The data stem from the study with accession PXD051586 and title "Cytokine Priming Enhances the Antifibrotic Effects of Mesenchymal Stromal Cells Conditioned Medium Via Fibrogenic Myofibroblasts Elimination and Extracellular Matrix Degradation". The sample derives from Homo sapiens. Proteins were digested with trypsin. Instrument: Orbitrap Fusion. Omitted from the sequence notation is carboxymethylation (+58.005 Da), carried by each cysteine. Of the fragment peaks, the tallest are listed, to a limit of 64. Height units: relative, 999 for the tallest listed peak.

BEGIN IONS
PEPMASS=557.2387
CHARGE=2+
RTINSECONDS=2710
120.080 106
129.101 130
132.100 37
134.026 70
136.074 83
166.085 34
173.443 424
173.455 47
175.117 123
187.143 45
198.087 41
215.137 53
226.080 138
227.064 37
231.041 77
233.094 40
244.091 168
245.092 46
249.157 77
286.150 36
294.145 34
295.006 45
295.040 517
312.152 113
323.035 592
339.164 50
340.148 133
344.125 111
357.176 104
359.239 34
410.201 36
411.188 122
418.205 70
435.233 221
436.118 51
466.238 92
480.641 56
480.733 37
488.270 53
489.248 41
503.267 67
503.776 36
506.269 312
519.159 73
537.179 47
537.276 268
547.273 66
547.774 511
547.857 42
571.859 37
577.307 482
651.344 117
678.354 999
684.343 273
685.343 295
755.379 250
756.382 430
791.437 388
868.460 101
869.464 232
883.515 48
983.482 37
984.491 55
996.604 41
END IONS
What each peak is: 134.026 is a1 | 136.074 is immonium Y | 175.117 is y1 | 187.143 is int. IT-CO | 215.137 is int. IT | 295.040 is a2 | 323.035 is b2 | 418.205 is y3-NH3 | 435.233 is y3 | 436.118 is b3 | 489.248 is y4-NH3 | 506.269 is y4 | 519.159 is b4-H2O | 577.307 is y5 | 678.354 is y6 | 791.437 is y7
Leading candidate: CCITAAPYR
How sure: secure, 99%
Elemental formula: C46H72N12O16S2; Theoretical neutral mass: 1112.4631 Da; Precursor error: -0.2 ppm; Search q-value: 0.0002
Probable second peptide in the scan: QDIAFAYQR (2+, m/z 556.28): 244.091 is b2 | 357.176 is b3 | 466.238 is y3 | 537.276 is y4 | 684.343 is y5 | 755.379 is y6 | 868.460 is y7